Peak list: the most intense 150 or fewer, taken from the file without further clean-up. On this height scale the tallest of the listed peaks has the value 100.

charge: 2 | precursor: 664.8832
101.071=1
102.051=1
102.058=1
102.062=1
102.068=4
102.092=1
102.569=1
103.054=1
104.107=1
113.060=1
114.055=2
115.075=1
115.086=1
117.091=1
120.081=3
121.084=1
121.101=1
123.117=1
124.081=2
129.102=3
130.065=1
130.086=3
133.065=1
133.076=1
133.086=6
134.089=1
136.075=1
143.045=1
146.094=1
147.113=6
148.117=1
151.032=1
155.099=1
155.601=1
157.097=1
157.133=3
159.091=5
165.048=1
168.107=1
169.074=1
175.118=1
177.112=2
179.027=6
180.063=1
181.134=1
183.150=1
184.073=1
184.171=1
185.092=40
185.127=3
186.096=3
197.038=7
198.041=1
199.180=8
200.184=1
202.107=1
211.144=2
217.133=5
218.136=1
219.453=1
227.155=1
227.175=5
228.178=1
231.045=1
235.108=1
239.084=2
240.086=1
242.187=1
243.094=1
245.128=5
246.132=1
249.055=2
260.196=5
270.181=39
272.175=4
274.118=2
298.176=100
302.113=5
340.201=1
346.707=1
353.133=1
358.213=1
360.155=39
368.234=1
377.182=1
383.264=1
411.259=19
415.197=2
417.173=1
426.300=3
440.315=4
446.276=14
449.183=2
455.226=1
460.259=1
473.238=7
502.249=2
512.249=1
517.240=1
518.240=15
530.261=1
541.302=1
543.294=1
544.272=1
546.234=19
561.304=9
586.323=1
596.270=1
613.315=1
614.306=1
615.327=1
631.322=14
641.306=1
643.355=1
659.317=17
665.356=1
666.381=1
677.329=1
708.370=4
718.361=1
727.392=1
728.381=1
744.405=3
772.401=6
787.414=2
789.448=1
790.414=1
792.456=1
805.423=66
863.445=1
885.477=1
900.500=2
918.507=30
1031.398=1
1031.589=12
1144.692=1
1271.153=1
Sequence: [Acetyl]-AALILPFDWLK
Confidence: very strong, 99%
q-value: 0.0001
Protein match: THO complex subunit 2 (thoc2, F1QXF4)
Location: 2-12
Organism: Danio rerio
Assignments:
ion	m/z
b1	114.055
immonium F	120.081
immonium F isotope	121.084
y1-H2O	129.102
y1-NH3	130.086
y1	147.113
y1 isotope	148.117
a2	157.097
int. AL-CO	157.133
immonium W	159.091
int. LP-CO	183.150
b2	185.092
int. AL	185.127
b2 isotope	186.096
int. LI-CO	199.180
int. LI-CO isotope	200.184
int. LP	211.144
int. PF-CO	217.133
int. PF-CO isotope	218.136
int. LI	227.175
int. LI isotope	228.178
y2-H2O	242.187
int. PF	245.128
int. PF isotope	246.132
y2	260.196
a3	270.181
int. DW-CO	274.118
b3	298.176
int. DW	302.113
int. LPF	358.213
int. PFD	360.155
a4	383.264
b4	411.259
int. DWL	415.197
y3	446.276
int. FDW	449.183
int. LPFD	473.238
y4-H2O	543.294
y4-NH3	544.272
int. PFDW	546.234
y4	561.304
int. PFDWL	659.317
y5	708.370
y6-H2O	787.414
y6	805.423
y7-H2O	900.500
y7	918.507
y8	1031.589

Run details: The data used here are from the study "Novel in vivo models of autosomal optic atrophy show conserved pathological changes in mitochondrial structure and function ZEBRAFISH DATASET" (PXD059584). The material is from Danio rerio. Sample conditions: material: larval heads. Proteins were proteolysed with trypsin. Run on Q Exactive. The software merged each recognised isotope cluster into one peak at charge 1.